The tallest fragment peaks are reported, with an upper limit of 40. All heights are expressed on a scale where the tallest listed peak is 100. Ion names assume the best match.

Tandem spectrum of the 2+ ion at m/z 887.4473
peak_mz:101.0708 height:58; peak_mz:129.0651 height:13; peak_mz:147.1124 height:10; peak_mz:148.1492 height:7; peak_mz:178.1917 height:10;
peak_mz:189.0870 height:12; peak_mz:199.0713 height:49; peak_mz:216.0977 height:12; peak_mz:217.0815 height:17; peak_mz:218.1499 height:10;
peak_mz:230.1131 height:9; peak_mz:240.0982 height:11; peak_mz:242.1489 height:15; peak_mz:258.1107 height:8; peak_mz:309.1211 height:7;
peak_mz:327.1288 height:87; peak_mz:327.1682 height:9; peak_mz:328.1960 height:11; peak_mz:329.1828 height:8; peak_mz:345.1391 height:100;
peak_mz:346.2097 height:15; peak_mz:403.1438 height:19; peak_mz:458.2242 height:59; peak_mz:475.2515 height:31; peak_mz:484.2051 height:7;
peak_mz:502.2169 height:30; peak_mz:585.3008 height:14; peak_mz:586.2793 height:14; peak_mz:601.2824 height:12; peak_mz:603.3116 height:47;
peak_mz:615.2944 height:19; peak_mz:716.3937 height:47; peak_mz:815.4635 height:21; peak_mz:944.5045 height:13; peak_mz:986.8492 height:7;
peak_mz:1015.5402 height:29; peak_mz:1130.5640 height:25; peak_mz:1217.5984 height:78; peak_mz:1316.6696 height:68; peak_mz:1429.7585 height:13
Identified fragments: {"y1 +K": 147.1124, "y2 +A": 218.1499, "y3 +Q": 346.2097, "y4 +E": 475.2515, "y5 +Q": 603.3116, "y6 +I": 716.3937, "y7 +V": 815.4635, "y8 +E": 944.5045, "y9 +A": 1015.5402, "y10 +D": 1130.5640, "y11 +S": 1217.5984, "y12 +V": 1316.6696, "y13 +I": 1429.7585, "b2 +DT": 217.0815, "b3 +Q": 345.1391, "b4 +I": 458.2242, "y3-18": 328.1960, "y3-17": 329.1828, "y5-18": 585.3008, "y5-17": 586.2793, "b2-18": 199.0713, "b3-18": 327.1288, "a2": 189.0870, "internal-TQ": 230.1131, "internal-QE-18": 240.0982, "internal-QI": 242.1489, "internal-QE": 258.1107, "internal-SDAE": 403.1438, "immonium Q": 101.0708}
Call: DTQIVSDAEVIQEQAK
Reliability: 0.99
Formula: C74H124N20O30 | Theoretical neutral mass: 1772.8792 Da | Cleavages seen: 14 of 15 | Measured neutral mass: 1772.880 Da

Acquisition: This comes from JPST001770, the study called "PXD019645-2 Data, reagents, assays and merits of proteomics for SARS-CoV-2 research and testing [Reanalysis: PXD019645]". The protease used was trypsin. Recorded on Orbitrap Fusion Lumos.